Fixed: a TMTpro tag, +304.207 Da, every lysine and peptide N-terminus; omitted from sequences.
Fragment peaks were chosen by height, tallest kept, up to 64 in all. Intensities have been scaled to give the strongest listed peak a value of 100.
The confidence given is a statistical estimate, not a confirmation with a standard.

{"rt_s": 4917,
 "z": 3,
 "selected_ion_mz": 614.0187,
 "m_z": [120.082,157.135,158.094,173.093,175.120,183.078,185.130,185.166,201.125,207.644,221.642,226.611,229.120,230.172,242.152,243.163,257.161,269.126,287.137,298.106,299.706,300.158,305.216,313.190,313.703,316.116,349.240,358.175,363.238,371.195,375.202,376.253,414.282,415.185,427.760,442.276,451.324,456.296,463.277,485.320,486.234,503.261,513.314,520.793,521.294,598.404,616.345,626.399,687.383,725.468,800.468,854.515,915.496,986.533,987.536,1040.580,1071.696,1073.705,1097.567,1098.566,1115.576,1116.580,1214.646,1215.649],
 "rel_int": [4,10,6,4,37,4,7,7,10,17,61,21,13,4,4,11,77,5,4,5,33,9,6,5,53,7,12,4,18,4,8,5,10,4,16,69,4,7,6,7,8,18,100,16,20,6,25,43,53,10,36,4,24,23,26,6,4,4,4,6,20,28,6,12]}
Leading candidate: HALVEADIAIQAER, 99%
Molecular formula: C74[13C]7H135N21[15N]2O25
Theoretical neutral mass: 1839.0175 Da
Precursor error: +9.1 ppm
Matched intensity: 85%
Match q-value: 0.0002
Protein's organism: Mus musculus
Precursor neutral mass: 1839.034 Da
Order not shown by the fragments: A12-E13
Ion assignments: 157.135 [int. AL-CO] | 158.094 [y1-NH3] | 175.120 [y1] | 185.130 [int. AL] | 201.125 [int. VE-CO] | 221.642 [b1++] | 229.120 [int. VE] | 242.152 [int. IQ] | 257.161 [b2++] | 287.137 [y2-NH3] | 298.106 [int. EAD-H2O] | 300.158 [int. VEA] | 305.216 [intact tag] | 313.190 [int. AIQ] | 313.703 [b3++] | 316.116 [int. EAD] | 358.175 [y3-NH3] | 363.238 [b4++] | 371.195 [int. ADIA] | 375.202 [y3] | 414.282 [a1] | 415.185 [int. VEAD] | 427.760 [b5++] | 442.276 [b1] | 463.277 [b6++] | 485.320 [a2] | 486.234 [y4-NH3] | 503.261 [y4] | 513.314 [b2] | 520.793 [b7++] | 521.294 [b7++ M+1] | 598.404 [a3] | 616.345 [y5] | 626.399 [b3] | 687.383 [y6] | 725.468 [b4] | 800.468 [y7] | 854.515 [b5] | 915.496 [y8] | 986.533 [y9] | 987.536 [y9 M+1] | 1040.580 [b7] | 1097.567 [y10-H2O] | 1115.576 [y10] | 1116.580 [y10 M+1] | 1214.646 [y11]

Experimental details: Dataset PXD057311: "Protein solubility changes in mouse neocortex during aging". Sample origin: Mus musculus. Sample details: run type: fraction series; material: neocortex; fraction: basic pH fraction 54. The proteins were cleaved with trypsin. MS2 spectra: HCD, acquired on Orbitrap Exploris 480.